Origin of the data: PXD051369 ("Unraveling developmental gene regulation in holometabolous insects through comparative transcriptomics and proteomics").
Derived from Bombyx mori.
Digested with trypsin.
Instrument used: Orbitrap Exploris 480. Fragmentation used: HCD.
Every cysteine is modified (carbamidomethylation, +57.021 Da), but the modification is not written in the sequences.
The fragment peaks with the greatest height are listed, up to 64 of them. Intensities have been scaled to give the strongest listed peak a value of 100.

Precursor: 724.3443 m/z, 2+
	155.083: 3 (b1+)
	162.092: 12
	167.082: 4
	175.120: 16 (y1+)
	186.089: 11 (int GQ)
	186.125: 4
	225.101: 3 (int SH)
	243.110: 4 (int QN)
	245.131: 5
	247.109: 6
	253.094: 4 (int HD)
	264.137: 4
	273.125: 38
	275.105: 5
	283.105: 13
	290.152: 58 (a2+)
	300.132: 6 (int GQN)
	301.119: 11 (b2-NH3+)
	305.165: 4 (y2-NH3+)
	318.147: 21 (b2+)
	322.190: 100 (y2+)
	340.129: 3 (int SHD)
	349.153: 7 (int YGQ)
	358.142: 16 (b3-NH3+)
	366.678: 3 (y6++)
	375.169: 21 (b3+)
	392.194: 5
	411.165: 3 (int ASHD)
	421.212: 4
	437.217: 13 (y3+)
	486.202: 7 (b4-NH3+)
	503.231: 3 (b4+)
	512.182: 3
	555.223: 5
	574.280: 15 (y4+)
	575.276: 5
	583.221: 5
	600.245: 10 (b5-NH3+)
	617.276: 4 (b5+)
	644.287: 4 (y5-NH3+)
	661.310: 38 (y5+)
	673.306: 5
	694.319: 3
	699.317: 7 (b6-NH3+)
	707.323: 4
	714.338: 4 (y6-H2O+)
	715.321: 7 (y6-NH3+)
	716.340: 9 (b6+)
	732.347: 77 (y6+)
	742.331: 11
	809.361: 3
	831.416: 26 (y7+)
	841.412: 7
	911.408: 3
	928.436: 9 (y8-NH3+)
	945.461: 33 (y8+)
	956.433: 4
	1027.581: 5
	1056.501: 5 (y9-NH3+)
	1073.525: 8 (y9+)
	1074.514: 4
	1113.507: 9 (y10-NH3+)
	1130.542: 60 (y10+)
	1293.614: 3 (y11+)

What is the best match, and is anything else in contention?
* (+26)-QYGQNVASHDFR	0.85